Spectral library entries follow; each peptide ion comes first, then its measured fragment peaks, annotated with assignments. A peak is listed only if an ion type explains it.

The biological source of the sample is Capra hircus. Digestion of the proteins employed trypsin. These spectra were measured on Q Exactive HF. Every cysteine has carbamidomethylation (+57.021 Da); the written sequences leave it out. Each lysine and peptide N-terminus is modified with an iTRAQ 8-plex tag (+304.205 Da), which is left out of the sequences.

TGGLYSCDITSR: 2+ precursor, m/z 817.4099
112.087 12 Imm-R-NH3
133.044 9 Imm-C(cam)
136.076 29 Imm-Y
158.092 17 y_1-NH3
175.119 49 y_1
245.124 15 y_2-NH3
262.152 14 y_2
276.066 11 CD internal
305.209 8 tag ion
346.173 13 y_3-NH3
363.098 20 SCD internal
363.199 19 y_3
389.149 5 CDI internal
406.257 13 b_1
458.277 9 y_4-H2O
463.279 11 b_2
476.283 100 y_4
520.301 24 b_3
526.160 13 YSCD internal
591.308 12 y_5
633.384 26 b_4
751.339 12 y_6
768.457 6 a_5
796.450 16 b_5
808.402 13 precursor-H2O(2+)
838.370 30 y_7
1001.433 29 y_8
1114.529 10 y_9
1158.535 29 b_8
1171.540 20 y_10
1228.567 50 y_11
Estimated probability: 0.99

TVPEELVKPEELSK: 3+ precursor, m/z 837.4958
305.209 39 tag ion
356.145 63 PEE internal
406.256 97 b_1
451.315 29 y_1
469.231 31 PEEL internal
477.330 34 a_2
487.314 42 b_2-H2O
505.326 100 b_2
538.345 32 y_2
556.260 9 PEELS internal
568.296 16 PEELV internal
651.438 15 y_3
719.936 7 y_7(2+)
731.420 11 b_4
752.957 10 b_8(2+)
753.456 10 b_8(2+)+i
762.458 6 y_4-H2O
780.475 14 y_4
860.465 40 b_5
891.511 7 y_5-H2O
945.547 6 a_6
973.548 27 b_6
988.555 7 y_6-H2O
1000.596 28 PEELVK internal
1003.581 8 y_12(2+)
1004.087 11 y_12(2+)+i
1006.569 87 y_6
1072.619 23 b_7
Estimated probability: 0.99